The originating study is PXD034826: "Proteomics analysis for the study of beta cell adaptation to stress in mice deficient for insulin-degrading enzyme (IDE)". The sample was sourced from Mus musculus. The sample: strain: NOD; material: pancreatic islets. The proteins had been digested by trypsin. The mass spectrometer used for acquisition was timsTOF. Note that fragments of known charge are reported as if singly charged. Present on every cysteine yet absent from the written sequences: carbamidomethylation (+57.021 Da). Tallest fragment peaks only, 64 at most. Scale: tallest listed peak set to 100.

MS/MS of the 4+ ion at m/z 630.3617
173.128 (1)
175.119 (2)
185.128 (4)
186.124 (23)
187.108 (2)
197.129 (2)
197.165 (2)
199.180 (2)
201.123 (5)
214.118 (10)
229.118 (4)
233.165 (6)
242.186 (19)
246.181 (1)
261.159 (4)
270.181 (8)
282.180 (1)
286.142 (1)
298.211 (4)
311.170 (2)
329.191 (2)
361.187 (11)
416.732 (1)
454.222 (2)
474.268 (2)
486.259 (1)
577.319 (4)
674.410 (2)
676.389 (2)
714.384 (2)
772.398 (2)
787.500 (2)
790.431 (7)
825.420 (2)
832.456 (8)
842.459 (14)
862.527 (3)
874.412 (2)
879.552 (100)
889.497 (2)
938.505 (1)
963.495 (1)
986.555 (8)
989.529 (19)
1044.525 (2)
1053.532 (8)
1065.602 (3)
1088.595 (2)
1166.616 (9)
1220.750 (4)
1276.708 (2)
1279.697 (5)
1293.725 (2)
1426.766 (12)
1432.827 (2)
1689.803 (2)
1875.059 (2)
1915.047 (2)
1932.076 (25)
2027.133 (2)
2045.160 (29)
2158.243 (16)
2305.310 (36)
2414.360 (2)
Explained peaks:
* 175.119 = y1
* 329.191 = y3
* 879.552 = y8
* 1220.750 = y11
* 1432.827 = y13
* 1875.059 = y17
* 1932.076 = y18
* 2045.160 = y19
* 2158.243 = y20
* 2305.310 = y21
* 214.118 = b2
* 361.187 = b3
* 474.268 = b4
* 862.527 = y8-NH3
* 1915.047 = y18-NH3
* 2027.133 = y19-H2O
* 186.124 = a2
* 185.128 = AI internal
* 201.123 = DI-CO internal
* 229.118 = DI internal
* 233.165 = FI-CO internal
* 261.159 = FI internal
* 282.180 = PAI internal
* 298.211 = AIL internal
Likeliest peptide: NVFIIGATNRPDIIDPAILRPGR
How sure: 0.90
Alternative assignments: none found
Mods: none
Calculated monoisotopic mass: 2517.4180 Da
Precursor mass error: -0.1 ppm
Organism: Mus musculus